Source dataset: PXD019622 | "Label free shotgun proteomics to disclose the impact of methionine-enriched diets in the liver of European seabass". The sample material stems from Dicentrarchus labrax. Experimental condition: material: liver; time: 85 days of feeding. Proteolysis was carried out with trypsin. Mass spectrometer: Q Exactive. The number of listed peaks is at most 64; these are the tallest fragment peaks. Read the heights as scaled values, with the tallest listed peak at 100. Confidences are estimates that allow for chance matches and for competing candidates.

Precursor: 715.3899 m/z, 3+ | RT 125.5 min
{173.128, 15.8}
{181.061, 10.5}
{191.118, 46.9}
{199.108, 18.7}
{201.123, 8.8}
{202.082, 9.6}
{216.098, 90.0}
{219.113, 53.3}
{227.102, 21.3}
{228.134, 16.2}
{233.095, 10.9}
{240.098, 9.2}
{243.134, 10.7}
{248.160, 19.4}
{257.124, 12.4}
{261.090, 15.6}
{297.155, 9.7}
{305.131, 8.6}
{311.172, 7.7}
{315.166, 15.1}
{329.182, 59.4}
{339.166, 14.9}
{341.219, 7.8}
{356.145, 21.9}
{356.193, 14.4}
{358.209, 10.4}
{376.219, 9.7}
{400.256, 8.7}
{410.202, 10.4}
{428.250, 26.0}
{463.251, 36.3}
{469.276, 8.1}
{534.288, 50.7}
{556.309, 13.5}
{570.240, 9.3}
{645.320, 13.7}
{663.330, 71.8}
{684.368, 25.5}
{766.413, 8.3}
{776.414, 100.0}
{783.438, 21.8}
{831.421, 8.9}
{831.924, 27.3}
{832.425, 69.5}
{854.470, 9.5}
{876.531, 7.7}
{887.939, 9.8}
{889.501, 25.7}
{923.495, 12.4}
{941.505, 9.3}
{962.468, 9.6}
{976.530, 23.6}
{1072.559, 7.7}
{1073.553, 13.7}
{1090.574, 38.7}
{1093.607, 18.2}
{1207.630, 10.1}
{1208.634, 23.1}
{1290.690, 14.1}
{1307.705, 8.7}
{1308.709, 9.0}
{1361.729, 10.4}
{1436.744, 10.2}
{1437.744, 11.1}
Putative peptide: SQLVQQVASINSLLEASQTK [near certain]
Monoisotopic mass: 2143.1485 Da; Precursor error: -0.3 ppm; Intensity explained: 65%; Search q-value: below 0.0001
Peak labels: y7 = 776.41 | b2 = 216.10 | y6 = 663.33 | b3 = 329.18 | y5 = 534.29 | y10 = 1090.57 | y4 = 463.25 | b4 = 428.25 | y8 = 889.50 | b6 = 684.37 | y9 = 976.53 | b7 = 783.44 | y2 = 248.16 | int VQ = 228.13 | int SI-28 = 173.13 | int SIN = 315.17 | int VQQ = 356.19 | y12 = 1290.69 | y10-17 = 1073.55 | y6-18 = 645.32 | b5 = 556.31 | int QQ = 257.12 | b9-18 = 923.50 | int LE = 243.13 | y13 = 1361.73 | y3-18 = 358.21 | int SIN-18 = 297.16 | y3 = 376.22 | int NS = 202.08 | b8 = 854.47 | b9 = 941.51 | int SI = 201.12 | a4 = 400.26 | b7-17 = 766.41 | int QLVQ = 469.28 | int QLV = 341.22 | y10-18 = 1072.56 | b3-18 = 311.17